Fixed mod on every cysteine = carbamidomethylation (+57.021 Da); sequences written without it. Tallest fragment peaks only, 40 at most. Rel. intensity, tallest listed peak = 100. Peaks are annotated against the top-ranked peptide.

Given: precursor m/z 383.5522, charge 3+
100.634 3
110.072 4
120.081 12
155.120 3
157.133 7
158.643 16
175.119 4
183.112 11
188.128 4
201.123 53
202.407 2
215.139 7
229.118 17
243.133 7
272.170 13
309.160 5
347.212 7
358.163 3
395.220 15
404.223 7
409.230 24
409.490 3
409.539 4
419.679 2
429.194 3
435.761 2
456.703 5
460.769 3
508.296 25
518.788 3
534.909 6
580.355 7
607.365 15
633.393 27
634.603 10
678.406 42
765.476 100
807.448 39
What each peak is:
- 201.123: a2
- 678.406: y6
- 807.448: y7
- 508.296: y4
- 409.230: y3
- 229.118: b2
- 395.220: y7-H2O²⁺
- 607.365: y5
- 272.170: y2
- 404.223: y7²⁺
- 243.133: int IE
- 215.139: int IE-CO
- 175.119: y1
- 110.072: imm. H
- 429.194: int DIEA
- 460.769: y8²⁺
Candidates, best first: {"LDIEAVVHPR": "99%"}
Modifications: none | Formula: C51H85N15O15 | Backbone bonds with an ion: 8 of 9 | Source protein: A-kinase anchor protein 11 (AKAP11, Q9UKA4) | Species: Homo sapiens | Neutral mass: 1147.635 Da | Residues the ladder does not order: L1-D2

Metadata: The analysed material came from Homo sapiens. DSP-crosslinked HCT116 lysates; antibody pull-down on protein G magnetic beads, on-column trypsin digestion, C18 StageTips; 50 cm PepMap column, 140 min gradient, Q Exactive Plus, data-dependent top-10 HCD; MaxQuant/Andromeda peak lists. Conditions of this sample: strain: HCT116; material: cells; treatment: DSP crosslinking; extract: immunoprecipitation, on-bead tryptic digest. Enzyme used for proteolysis: trypsin. Instrument for these spectra: Q Exactive Plus. Processing: isotope clusters collapsed and converted to charge 1; other peaks left as measured.